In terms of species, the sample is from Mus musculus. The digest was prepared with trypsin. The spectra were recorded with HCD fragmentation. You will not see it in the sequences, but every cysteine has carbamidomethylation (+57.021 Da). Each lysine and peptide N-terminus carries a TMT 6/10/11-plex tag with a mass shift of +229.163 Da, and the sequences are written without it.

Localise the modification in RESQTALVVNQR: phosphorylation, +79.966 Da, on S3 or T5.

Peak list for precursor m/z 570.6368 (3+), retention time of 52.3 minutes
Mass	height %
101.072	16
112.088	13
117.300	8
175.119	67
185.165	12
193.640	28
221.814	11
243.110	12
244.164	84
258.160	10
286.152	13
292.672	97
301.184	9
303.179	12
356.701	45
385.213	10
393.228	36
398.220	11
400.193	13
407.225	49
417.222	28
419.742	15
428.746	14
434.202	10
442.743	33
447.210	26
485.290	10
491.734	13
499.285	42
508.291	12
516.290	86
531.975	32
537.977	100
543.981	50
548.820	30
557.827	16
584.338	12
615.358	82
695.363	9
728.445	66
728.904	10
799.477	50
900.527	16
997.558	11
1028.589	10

The observation of y8+ at 900.527 and y9+ at 1028.589 is consistent with S3 and inconsistent with T5. The location is S3: RES[Phospho]QTALVVNQR.

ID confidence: 99%
Fragment matches: 175.12 is y1+ | 303.18 is y2+ | 417.22 is y3+ | 516.29 is y4+ | 615.36 is y5+ | 728.45 is y6+ | 799.48 is y7+ | 900.53 is y8+ | 1028.59 is y9+ | 193.64 is b1++ | 258.16 is b2++ | 491.73 is b6++ | 286.15 is y2-NH3+ | 400.19 is y3-NH3+ | 584.34 is b3-H3PO4+ | 292.67 is b3-H3PO4++ | 356.70 is b4-H3PO4++ | 407.23 is b5-H3PO4++ | 447.21 is b5-H2O++ | 442.74 is b6-H3PO4++ | 997.56 is b7-H3PO4+ | 499.29 is b7-H3PO4++ | 548.82 is b8-H3PO4++ | 695.36 is b10-H2O++ | 537.98 is p-H3PO4+++ | 243.11 is internal-NQ | 101.07 is immonium Q | 112.09 is immonium R-NH3